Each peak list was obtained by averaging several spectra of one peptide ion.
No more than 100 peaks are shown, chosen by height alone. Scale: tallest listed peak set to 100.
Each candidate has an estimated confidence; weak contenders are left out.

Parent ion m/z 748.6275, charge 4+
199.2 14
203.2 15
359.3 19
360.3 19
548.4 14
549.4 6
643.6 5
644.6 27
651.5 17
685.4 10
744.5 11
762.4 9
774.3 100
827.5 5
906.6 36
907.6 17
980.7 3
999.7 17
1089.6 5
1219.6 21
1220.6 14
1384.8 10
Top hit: SNVVDDMVSSNAILYGPGEHPDHVVVIK (low, 60%)
Matched peaks:
mz,ion
359.3,y(3)+
906.6,y(8)+
774.3,y(14)++
1219.6,b(12)+
907.6,y(8)+ isotope
1220.6,b(12)+ isotope

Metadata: Sampled organism(s): Zea mays. Note that fragmentation was by HCD. The fragment scans are low resolution (about ±0.5 m/z).